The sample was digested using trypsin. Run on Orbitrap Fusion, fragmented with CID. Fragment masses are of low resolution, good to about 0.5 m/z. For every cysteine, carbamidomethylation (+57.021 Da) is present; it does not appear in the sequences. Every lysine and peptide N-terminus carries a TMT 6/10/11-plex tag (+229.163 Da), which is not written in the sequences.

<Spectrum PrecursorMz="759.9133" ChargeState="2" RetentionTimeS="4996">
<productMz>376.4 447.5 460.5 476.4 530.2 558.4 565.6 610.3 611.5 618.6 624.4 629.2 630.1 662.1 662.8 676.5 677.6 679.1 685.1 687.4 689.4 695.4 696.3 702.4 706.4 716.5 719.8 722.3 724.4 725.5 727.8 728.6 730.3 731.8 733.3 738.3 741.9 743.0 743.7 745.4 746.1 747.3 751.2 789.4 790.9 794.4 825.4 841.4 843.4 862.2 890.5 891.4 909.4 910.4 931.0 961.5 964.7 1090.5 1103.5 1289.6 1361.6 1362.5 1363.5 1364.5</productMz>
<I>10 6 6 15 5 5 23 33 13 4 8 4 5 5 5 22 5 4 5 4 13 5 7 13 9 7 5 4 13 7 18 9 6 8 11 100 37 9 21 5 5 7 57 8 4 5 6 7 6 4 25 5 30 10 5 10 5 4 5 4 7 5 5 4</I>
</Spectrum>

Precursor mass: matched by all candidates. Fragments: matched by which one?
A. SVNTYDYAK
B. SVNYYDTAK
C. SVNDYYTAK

A (SVNTYDYAK).

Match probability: 98%
Identified fragments:
ion	m/z
y1 +K	376.4
y3 +YA	610.3
y7	1103.5
b3 +SVN	530.2
b5 +TY	794.4
b6 +D	909.4
precursor-H2O^2	751.2
y3 iso1	611.5
b6 iso1	910.4